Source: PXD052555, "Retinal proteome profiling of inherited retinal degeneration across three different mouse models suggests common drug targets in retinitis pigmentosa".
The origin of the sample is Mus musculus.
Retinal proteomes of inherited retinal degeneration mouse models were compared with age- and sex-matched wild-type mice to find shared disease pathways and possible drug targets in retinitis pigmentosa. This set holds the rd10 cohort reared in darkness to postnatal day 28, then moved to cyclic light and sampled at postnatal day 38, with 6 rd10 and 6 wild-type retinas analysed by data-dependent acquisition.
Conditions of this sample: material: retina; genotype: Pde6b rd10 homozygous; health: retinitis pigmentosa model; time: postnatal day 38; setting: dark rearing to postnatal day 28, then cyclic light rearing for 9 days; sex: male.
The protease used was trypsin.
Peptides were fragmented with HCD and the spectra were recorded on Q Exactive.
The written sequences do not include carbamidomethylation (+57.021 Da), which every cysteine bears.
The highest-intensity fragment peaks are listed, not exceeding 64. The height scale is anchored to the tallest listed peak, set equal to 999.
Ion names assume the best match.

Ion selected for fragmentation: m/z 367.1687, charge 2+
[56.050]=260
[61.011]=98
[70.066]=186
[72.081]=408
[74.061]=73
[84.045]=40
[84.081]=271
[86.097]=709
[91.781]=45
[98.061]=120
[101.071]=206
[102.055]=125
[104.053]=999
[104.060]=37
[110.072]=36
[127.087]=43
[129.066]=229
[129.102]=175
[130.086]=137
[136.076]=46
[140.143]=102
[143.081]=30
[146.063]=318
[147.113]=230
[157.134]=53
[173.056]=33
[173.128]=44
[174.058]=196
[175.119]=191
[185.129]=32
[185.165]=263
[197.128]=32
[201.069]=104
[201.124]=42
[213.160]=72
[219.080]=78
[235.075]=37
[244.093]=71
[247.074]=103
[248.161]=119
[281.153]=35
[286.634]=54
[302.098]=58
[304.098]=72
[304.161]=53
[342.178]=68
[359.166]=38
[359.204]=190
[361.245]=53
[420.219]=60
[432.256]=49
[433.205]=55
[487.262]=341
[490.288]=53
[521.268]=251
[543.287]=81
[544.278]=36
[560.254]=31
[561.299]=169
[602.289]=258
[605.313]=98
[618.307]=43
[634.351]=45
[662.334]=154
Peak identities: 70.07 (immonium P); 104.05 (immonium M); 175.12 (y1); 219.08 (a2); 244.09 (DGA internal); 247.07 (b2); 304.10 (b3); 342.18 (y3-17); 359.20 (y3); 487.26 (y5); 602.29 (y6)
Best hit: MDGAPSR
Confidence: 90%
PTMs: none
Calculated mass: 732.3225 Da
Backbone bonds with an ion: 5 of 6
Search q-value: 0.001
Protein: Polypyrimidine tract-binding protein 2 (Ptbp2, Q91Z31)
Location: 53-59
Taxon: Mus musculus
Observed mass: 732.323 Da
Residues whose order the peaks leave open: P5-S6